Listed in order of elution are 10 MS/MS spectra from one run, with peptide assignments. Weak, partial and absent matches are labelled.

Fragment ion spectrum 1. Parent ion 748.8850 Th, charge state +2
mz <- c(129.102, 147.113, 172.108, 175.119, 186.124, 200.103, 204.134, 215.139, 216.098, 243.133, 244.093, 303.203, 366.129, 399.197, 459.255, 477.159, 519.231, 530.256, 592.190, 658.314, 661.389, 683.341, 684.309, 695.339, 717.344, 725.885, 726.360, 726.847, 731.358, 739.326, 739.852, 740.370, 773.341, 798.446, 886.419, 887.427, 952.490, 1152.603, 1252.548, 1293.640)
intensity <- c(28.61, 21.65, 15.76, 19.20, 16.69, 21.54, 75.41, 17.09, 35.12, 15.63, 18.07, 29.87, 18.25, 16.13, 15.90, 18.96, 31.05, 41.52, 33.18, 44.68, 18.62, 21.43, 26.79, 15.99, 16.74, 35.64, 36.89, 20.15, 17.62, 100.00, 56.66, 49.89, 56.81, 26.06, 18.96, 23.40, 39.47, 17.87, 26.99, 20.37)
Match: LS[Formyl]GGDQLHTGTVVGK (25%) / [Formyl]-LSGGDQLHTGTVVGK (10%)
Too few site-determining ions to place the modification firmly.
Assignments, taking the likeliest candidate: y1-H2O (129.10) | y1 (147.11) | y2-H2O (186.12) | y2 (204.13) | y3 (303.20) | y7 (661.39) | y14-H2O^2 (683.34) | prec-NH3^2 (740.37) | y8 (798.45) | b13 (1293.64)

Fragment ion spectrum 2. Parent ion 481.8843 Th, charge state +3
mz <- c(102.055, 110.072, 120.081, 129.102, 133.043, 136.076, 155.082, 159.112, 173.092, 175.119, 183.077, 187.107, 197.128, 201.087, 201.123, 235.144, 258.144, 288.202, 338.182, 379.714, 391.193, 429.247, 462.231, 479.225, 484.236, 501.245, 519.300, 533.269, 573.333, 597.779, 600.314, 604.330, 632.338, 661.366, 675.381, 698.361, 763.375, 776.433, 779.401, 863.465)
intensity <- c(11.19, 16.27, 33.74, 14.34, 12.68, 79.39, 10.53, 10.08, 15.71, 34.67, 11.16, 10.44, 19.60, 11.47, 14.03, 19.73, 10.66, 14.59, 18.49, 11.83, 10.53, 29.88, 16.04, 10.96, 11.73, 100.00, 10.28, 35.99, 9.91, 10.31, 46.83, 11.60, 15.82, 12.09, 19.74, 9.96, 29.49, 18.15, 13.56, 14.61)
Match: M[Oxidation]TDYHFVAASER isolated at M+1 (98%)
Assignments: imm. E (102.06) | imm. H (110.07) | imm. F (120.08) | imm. Y (136.08) | y1 (175.12) | y3 (391.19) | y4 (462.23) | y5 (533.27) | y10^2 (597.78) | y6 (632.34) | y7 (779.40)

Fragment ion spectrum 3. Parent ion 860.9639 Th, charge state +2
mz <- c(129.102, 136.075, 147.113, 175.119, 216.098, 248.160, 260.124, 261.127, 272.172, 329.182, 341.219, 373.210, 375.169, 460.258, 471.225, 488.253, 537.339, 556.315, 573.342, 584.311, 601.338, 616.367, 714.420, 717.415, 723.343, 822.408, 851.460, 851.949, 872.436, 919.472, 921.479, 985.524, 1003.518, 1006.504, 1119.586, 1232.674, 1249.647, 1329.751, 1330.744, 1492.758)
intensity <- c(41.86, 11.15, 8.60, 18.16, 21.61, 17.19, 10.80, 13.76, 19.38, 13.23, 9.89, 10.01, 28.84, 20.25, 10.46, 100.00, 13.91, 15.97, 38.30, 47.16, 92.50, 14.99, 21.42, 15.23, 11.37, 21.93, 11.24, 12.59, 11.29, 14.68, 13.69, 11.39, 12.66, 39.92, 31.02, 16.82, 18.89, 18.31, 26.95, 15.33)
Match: KVEMLLSSDTPTGITK isolated at M+1 (99%)
Assignments: y1-H2O (129.10) | y1 (147.11) | y2 (248.16) | int(TGIT) (373.21) | a4 (460.26) | b4-NH3 (471.23) | b4 (488.25) | a5 (573.34) | b5-NH3 (584.31) | b5 (601.34) | y6 (616.37) | b6 (714.42) | y7 (717.42) | prec-H2O^2 (851.46) | prec-NH3^2 (851.95) | y9 (919.47) | b9 (1003.52) | y10 (1006.50) | y11 (1119.59) | y12 (1232.67) | y14 (1492.76)

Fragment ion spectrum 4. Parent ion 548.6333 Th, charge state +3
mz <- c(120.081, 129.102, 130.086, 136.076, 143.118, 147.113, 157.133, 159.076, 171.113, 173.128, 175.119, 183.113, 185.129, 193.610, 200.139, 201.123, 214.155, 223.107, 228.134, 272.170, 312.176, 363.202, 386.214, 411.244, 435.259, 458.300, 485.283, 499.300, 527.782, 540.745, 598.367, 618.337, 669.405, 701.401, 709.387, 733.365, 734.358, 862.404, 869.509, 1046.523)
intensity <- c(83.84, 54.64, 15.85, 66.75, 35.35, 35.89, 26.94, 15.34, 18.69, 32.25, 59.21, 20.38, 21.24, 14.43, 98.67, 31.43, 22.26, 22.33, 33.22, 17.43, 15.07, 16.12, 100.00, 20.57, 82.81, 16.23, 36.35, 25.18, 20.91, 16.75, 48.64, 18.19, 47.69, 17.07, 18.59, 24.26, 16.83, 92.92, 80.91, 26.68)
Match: [Carbamidomethyl]-RAYGIDEIALVPGGR (55%)
Assignments: imm. Y (136.08) | y1 (175.12) | y4^2 (193.61) | y4 (386.21) | y5 (485.28) | y6 (598.37) | b5 (618.34) | y7 (669.41) | b6 (733.37) | b7 (862.40) | b9 (1046.52)

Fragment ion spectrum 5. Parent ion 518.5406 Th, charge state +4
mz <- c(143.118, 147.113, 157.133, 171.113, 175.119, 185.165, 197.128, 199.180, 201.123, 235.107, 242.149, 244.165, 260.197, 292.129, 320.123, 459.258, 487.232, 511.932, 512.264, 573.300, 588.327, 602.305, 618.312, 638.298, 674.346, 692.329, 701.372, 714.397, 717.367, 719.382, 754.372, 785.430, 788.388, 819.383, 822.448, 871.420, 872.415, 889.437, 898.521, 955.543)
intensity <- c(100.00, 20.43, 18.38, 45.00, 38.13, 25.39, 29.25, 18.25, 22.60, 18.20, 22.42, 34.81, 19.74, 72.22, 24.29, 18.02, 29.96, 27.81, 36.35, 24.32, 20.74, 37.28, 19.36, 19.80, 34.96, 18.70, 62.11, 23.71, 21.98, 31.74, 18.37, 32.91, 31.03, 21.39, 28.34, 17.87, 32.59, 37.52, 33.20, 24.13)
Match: AVAIMKAAAGALITNTNSQPK isolated at M+1 (99%)
Assignments: a2 (143.12) | y1 (147.11) | b2 (171.11) | b3 (242.15) | y2 (244.17) | y4 (459.26) | y5 (573.30) | y6 (674.35) | y7 (788.39) | y8-H2O (871.42) | y8-NH3 (872.42) | y8 (889.44) | b11 (955.54)

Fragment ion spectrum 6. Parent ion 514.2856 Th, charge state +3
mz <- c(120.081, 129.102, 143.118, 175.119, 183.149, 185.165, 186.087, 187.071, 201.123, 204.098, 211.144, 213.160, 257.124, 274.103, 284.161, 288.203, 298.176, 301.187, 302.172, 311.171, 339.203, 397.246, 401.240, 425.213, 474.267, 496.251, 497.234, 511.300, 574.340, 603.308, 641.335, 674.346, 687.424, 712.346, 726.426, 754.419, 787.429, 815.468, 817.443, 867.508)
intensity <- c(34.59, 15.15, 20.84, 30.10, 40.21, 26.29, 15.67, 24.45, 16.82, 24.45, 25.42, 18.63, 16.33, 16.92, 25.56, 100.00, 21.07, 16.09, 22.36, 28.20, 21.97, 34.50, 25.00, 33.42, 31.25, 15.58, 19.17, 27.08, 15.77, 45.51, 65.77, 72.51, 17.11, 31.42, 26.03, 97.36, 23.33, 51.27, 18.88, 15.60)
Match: [Carbamidomethyl]-GREALGLLAEADLR (30%) / GRE[Carbamidomethyl]ALGLLAEADLR (20%)
Too few site-determining ions to place the modification firmly.
Assignments, taking the likeliest candidate: y1 (175.12) | y2 (288.20) | y4 (474.27) | y5 (603.31) | b6 (641.34) | y6 (674.35) | a7 (726.43) | b7 (754.42) | y7 (787.43) | b8 (867.51)

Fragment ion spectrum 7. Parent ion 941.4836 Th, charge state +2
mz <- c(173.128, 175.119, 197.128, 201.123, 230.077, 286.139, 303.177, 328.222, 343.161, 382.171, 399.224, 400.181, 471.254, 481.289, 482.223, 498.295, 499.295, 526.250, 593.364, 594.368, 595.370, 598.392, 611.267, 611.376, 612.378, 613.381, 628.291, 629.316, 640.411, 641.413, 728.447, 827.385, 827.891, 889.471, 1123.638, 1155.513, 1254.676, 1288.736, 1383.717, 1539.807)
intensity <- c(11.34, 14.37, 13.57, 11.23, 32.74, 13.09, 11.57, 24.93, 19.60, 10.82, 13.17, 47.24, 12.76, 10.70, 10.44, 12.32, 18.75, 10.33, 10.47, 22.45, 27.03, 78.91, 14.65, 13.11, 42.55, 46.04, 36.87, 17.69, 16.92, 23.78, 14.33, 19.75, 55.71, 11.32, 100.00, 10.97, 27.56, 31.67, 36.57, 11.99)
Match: GD[Carbamidomethyl]LGVEMPAEEVPLLQK (20%) / [Carbamidomethyl]-GDLGVEMPAEEVPLLQK (15%)
Too few site-determining ions to place the modification firmly.
Assignments, taking the likeliest candidate: int(VP) (197.13) | b2 (230.08) | int(D[Carbamidomethyl]L) (286.14) | b3 (343.16) | b4-H2O (382.17) | int(LGVE) (399.22) | b4 (400.18) | int(PAEEV) (526.25) | y5 (598.39) | b6 (628.29) | y10 (1123.64) | y11 (1254.68) | y12 (1383.72) | y14 (1539.81)

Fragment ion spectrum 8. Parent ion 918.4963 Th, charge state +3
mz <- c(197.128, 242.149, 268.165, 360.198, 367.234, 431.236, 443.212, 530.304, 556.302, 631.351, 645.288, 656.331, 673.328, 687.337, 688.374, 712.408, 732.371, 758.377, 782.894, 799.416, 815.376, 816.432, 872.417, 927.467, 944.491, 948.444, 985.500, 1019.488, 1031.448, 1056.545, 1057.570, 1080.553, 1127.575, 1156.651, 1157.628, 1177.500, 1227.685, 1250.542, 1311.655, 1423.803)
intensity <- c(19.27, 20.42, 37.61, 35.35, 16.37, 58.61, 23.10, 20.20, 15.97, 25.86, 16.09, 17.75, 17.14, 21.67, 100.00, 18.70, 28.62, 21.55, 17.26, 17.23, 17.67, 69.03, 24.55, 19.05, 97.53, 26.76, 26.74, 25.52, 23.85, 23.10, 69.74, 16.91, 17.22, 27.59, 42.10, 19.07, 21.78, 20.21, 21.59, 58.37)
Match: IAEELMAGGLAATTPVAVIQQGTVAGQR isolated at M+1 (99%)
Assignments: int(PV) (197.13) | int(IQ) (242.15) | int(PVA) (268.17) | y3 (360.20) | int(PVAV) (367.23) | y4 (431.24) | b4 (443.21) | y5 (530.30) | b5 (556.30) | y6 (631.35) | b6 (687.34) | y7 (688.37) | y14^2 (712.41) | b7 (758.38) | y8 (816.43) | b9 (872.42) | y9-NH3 (927.47) | y9 (944.49) | b10 (985.50) | b11 (1056.55) | y10 (1057.57) | b12 (1127.58) | y11 (1156.65) | y12 (1227.69) | b14-H2O (1311.66) | y14 (1423.80)

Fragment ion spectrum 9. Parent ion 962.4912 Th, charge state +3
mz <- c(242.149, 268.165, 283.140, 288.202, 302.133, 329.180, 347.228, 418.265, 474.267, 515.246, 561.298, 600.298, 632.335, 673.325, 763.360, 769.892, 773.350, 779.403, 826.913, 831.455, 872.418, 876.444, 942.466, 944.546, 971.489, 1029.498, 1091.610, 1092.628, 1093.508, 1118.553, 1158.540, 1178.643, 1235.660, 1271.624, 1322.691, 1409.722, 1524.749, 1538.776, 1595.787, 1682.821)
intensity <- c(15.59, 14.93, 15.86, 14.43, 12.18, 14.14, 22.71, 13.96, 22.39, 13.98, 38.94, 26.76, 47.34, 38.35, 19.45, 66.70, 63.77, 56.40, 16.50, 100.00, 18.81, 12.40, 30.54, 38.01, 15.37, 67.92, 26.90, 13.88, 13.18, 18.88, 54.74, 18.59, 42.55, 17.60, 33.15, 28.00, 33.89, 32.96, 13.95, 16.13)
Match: GAQGLAEEQLSNLGANVLFVVPGNNDTR isolated at M+2 (55%)
Assignments: y7 (773.35) | y8 (872.42) | y9 (971.49) | y10 (1118.55)

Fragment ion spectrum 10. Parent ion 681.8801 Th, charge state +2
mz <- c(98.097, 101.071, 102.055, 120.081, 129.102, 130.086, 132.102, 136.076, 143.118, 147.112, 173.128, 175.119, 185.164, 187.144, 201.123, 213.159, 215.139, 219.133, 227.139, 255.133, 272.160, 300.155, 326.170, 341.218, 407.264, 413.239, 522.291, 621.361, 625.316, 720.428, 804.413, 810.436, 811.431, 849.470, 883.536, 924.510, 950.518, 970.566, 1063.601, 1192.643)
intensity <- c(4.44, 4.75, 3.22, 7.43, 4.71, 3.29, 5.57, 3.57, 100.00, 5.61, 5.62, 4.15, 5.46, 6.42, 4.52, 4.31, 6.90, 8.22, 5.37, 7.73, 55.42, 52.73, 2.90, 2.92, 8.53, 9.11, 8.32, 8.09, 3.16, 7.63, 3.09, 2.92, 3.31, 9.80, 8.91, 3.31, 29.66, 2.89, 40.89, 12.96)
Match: [Carbamidomethyl]-LELTEVVDFLK (85%)
Assignments: imm. E (102.06) | imm. F (120.08) | y1-H2O (129.10) | y1-NH3 (130.09) | a1 (143.12) | y1 (147.11) | int(LT-CO) (187.14) | int(LT) (215.14) | a2 (272.16) | b2 (300.16) | y3 (407.26) | b3 (413.24) | y4 (522.29) | y5 (621.36) | b5-H2O (625.32) | y6 (720.43) | y7 (849.47) | y8 (950.52) | y9 (1063.60) | y10 (1192.64)

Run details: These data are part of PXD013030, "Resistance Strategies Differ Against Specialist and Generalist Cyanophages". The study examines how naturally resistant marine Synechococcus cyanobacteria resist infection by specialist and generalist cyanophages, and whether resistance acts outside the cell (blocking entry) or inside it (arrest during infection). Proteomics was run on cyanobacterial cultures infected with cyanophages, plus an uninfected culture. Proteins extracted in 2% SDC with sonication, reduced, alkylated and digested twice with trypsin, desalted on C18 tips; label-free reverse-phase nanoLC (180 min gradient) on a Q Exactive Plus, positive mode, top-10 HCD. Sample details: organism: Synechococcus; treatment: uninfected. Digestion protease: trypsin. MS2 fragmentation method: HCD.